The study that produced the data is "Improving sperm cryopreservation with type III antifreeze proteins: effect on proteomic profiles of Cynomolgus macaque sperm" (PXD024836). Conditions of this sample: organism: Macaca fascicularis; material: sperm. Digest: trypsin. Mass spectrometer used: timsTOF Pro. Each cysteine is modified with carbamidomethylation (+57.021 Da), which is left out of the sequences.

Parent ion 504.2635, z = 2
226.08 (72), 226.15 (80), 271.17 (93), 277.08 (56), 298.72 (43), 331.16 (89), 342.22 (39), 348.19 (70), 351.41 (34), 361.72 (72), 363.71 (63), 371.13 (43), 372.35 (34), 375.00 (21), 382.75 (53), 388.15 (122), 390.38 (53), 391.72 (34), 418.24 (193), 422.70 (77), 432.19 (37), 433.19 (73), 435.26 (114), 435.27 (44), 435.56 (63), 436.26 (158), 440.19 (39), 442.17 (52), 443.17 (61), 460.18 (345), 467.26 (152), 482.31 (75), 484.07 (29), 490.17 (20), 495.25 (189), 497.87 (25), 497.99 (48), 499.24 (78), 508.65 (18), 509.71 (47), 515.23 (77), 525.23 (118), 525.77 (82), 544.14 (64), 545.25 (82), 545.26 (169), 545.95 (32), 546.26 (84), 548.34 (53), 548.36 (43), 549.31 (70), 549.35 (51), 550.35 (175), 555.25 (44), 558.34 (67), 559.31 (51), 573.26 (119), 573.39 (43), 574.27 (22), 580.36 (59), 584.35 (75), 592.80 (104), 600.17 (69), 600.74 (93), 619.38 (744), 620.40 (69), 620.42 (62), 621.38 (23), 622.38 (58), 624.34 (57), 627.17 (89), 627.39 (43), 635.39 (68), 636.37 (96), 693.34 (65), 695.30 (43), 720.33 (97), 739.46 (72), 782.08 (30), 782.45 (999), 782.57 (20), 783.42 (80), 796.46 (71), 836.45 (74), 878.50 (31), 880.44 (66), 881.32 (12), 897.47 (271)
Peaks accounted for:
ion	m/z
y3 +FLR	435.27
y4 +L	548.36
y5 +A	619.38
y6 +Y	782.45
y6^2+	391.72
b2 +QD(-h2o)	226.08
b4 +YA	460.18
b5 +L	573.26
b6 +F	720.33
y2-17	271.17
y3-17	418.24
b3-18	371.13
b4-18	442.17
b5-18	555.25
a5	545.26
precursor-18^2+	495.25
Suggested sequence: QD(-h2o)YALFLR [toss-up, 40%]